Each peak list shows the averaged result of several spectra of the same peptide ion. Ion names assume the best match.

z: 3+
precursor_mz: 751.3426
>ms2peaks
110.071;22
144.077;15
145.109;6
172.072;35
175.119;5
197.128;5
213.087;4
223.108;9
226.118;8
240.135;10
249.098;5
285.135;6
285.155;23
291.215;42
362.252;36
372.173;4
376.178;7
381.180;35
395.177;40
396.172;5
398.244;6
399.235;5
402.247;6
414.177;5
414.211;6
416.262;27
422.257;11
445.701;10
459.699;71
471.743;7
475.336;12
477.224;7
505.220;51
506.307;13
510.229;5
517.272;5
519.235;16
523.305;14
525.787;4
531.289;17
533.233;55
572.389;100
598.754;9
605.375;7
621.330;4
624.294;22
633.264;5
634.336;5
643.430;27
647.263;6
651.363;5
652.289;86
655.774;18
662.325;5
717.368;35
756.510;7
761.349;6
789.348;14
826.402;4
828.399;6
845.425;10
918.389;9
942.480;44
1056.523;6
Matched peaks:
- imm H, 110.071
- whole tag, 145.109
- y1, 175.119
- internal PQ, 226.118
- internal FH, 285.135
- b2, 376.178
- b5^2+, 395.177
- internal EFH-H2O, 396.172
- y3-NH3, 399.235
- internal EFH, 414.177
- y6-H2O^2+, 414.211
- y3, 416.262
- b6^2+, 459.699
- y7^2+, 471.743
- a3, 477.224
- b3, 505.220
- y4, 531.289
- b7^2+, 533.233
- b8^2+, 598.754
- a4, 624.294
- b9-NH3^2+, 647.263
- b4, 652.289
- b9^2+, 655.774
- y5, 717.368
- a5, 761.349
- b5, 789.348
- y6-NH3, 828.399
- y6, 845.425
- b6, 918.389
- y7, 942.480
- y8, 1056.523
Proposed sequence: [iTRAQ4plex]-AC[Carbamidomethyl]EFHEFMNPQWDQIR (99%)
Modifications: an iTRAQ 4-plex tag on the N-terminus and carbamidomethylation on C2 | Chemical formula: C97[13C]3H142N27[15N]O28S2 | Calculated mass: 2251.0061 Da | Share of listed intensity explained: 56% | Bonds covered: 13 of 15 | Residues whose order the peaks leave open: A1-C2, Q14-I15

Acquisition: The sample was prepared from Plasmodium falciparum. The data were collected using HCD fragmentation.